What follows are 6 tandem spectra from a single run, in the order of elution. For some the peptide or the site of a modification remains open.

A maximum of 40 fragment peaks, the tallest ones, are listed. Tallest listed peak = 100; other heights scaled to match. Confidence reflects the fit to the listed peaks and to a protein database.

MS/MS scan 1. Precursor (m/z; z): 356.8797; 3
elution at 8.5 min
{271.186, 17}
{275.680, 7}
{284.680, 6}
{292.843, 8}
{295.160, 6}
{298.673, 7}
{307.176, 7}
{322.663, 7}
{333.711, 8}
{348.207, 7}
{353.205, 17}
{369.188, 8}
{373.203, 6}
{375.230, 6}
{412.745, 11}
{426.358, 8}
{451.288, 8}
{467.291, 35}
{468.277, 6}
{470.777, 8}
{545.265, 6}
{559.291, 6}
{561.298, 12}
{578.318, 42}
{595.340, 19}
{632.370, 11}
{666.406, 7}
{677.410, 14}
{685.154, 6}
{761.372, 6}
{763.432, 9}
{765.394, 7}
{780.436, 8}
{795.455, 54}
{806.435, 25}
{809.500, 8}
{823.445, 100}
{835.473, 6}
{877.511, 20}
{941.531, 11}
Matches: {"RRGPQVEVK": "very likely, 95%"}
Theoretical neutral mass: 1067.6200 Da
Taxon: Homo sapiens
Ion assignments: b(3)-NH3 at 353.205, y(3) at 375.230, b(4) at 467.291, b(5)-NH3 at 578.318, b(5) at 595.340, a(7) at 795.455, b(7)-NH3 at 806.435, b(7) at 823.445

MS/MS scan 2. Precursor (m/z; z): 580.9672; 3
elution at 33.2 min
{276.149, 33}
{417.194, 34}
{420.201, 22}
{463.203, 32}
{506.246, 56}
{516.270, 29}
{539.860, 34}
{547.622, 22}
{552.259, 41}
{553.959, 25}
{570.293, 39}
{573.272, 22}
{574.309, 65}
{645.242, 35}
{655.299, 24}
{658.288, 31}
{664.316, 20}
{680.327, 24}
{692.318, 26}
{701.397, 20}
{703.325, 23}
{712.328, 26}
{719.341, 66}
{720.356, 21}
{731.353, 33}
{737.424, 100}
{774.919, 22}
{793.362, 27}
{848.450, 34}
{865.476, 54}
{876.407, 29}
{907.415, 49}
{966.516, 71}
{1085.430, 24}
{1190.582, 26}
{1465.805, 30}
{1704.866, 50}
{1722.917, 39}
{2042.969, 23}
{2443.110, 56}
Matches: {"EM[Oxidation]KELQTQYDALKK": "toss-up, 60%", "something else": "toss-up, 40%"}
Ion assignments: y(6) at 737.424, y(7)-NH3 at 848.450, y(7) at 865.476, b(7) at 876.407, y(8) at 966.516

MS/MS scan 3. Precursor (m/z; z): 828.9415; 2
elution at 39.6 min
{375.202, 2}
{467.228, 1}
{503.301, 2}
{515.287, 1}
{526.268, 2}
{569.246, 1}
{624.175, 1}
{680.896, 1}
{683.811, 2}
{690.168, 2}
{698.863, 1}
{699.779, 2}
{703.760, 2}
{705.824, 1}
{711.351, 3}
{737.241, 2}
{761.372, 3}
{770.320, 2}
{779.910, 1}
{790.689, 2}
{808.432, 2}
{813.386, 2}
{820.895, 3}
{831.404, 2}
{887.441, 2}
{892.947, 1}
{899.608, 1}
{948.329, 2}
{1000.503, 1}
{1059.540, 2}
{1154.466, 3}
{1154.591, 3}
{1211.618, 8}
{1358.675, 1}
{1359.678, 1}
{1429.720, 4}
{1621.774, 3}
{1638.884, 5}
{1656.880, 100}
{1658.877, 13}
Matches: {"VKAFGPGLQGGSAGSPAR": "very likely, 90%"}
Theoretical neutral mass: 1655.8744 Da
Taxon: Homo sapiens
Ion assignments: b(5) at 503.301, y(10) at 887.441, y(11) at 1000.503, y(13) at 1154.591, y(14) at 1211.618, y(15) at 1358.675, y(15) M+1 at 1359.678, y(16) at 1429.720, parent at 1656.880

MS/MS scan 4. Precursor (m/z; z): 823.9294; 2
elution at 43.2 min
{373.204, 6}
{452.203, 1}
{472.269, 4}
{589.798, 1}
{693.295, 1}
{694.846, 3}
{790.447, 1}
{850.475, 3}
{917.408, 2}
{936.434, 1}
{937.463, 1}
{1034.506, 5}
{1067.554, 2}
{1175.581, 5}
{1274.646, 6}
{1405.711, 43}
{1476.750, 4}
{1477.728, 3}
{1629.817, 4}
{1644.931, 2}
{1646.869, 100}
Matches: {"GLAPNQESHLQVPEK": "very likely, 90%"}
Theoretical neutral mass: 1645.8424 Da
Taxon: Homo sapiens
Ion assignments: y(3) at 373.204, y(4) at 472.269, int(PNQESH) at 693.295, y(12)-NH3++ at 694.846, y(7) at 850.475, b(9)-NH3 at 917.408, b(11) at 1175.581, b(12) at 1274.646, y(12) at 1405.711, y(13) at 1476.750

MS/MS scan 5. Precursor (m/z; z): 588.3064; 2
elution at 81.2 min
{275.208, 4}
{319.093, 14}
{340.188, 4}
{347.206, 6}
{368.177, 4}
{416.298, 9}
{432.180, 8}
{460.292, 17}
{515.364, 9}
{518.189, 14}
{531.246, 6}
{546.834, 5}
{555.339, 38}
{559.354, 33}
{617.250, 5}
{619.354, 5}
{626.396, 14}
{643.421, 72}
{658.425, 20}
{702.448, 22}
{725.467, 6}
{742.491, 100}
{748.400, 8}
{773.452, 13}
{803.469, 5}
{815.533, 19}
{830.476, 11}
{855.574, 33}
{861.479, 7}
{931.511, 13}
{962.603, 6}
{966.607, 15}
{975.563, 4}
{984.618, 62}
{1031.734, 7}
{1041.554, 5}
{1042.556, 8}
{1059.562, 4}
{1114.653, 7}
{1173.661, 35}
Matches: {"[Gln->pyro-Glu]-QFSGDVVLTAR": "near certain, 99%"}
Theoretical neutral mass: 1174.5982 Da
Taxon: Homo sapiens
Ion assignments: y(3) at 347.206, y(4) at 460.292, b(5) at 518.189, y(5) at 559.354, b(6) at 617.250, y(6) at 658.425, y(7) at 773.452, y(8) at 830.476

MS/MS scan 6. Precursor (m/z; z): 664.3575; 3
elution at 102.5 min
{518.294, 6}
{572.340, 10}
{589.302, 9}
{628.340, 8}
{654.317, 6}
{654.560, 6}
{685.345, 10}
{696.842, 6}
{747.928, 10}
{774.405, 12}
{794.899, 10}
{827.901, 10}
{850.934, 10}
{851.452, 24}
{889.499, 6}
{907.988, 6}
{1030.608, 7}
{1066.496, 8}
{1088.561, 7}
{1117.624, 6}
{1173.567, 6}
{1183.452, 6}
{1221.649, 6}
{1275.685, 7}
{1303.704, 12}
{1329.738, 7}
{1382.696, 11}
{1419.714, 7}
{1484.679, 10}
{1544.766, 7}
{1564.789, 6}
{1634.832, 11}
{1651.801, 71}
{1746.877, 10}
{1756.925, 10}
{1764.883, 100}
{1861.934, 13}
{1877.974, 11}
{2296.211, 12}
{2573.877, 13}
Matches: {"LLLSDM[Oxidation]WSSKELQGVLR": "very likely, 90%"}
Theoretical neutral mass: 1990.0557 Da
Taxon: Homo sapiens
Ion assignments: y(5) at 572.340, b(10)++ at 589.302, b(13)++ at 774.405, b(12) at 1419.714, y(13) at 1564.789, y(14) at 1651.801, y(15)-H2O at 1746.877, y(15) at 1764.883, y(16) at 1877.974

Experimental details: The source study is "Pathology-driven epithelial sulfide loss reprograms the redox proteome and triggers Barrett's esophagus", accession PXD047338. Origin (species): Homo sapiens. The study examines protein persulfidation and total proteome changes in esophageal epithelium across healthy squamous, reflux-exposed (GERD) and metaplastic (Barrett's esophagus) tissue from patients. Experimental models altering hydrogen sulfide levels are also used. Biopsies lysed in HEN buffer with NBF-Cl; persulfidated proteins enriched (dimedone-based switch) or total proteome after methanol/chloroform precipitation; trypsin digestion, HLB desalting; nanoLC C18 gradient, timsTOF Pro 2 PASEF DDA; PEAKS Online. The proteins were cleaved with trypsin. Analysis was carried out on timsTOF Pro 2.